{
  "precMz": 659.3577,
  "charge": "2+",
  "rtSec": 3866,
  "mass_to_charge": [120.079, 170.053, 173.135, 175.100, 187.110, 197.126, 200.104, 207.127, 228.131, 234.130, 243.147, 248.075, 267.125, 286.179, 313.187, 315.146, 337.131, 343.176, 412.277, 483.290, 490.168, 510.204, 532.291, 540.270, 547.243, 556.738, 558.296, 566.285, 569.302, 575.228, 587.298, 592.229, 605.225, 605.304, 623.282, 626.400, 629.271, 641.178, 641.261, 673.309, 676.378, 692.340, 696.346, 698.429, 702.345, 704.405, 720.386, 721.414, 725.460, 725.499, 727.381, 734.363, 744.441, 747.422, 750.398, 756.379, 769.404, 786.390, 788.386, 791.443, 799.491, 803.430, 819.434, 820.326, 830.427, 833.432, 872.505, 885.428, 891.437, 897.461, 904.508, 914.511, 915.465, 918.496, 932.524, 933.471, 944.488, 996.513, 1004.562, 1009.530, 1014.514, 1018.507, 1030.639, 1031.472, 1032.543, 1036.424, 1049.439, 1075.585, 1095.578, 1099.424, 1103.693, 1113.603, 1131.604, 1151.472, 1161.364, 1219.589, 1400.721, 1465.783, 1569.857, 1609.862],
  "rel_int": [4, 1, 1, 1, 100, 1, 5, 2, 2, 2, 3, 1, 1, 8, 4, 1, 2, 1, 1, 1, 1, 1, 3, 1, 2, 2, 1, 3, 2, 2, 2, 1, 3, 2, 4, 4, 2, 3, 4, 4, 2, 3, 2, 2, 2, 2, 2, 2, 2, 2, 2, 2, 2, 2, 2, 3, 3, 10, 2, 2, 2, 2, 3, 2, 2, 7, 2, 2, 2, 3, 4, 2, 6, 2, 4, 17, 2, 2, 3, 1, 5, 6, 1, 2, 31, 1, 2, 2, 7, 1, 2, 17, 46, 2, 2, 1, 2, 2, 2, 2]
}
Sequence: AQLSTGDIFVVPA [0.50]; else AQLSTGDLFVVPA [0.50]
I/L variants: identical fragment masses.
Measured neutral mass: 1316.701 Da
Matched peaks under the best match:
120.079  immonium F
187.110  y(2)
200.104  b(2)
286.179  y(3)
313.187  b(3)
540.270  b(6)-H2O
558.296  b(6)
673.309  b(7)
786.390  b(8)
915.465  b(9)-H2O
918.496  y(9)
933.471  b(9)
1014.514  b(10)-H2O
1032.543  b(10)
1113.603  b(11)-H2O
1131.604  b(11)

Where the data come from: The biological material was derived from Gossypium hirsutum. Sample conditions: material: cottonseed meal protein isolate; treatment: gossypol removal (phosphoric acid in ethanol). Proteolysis: trypsin. Recorded on TripleTOF 6600.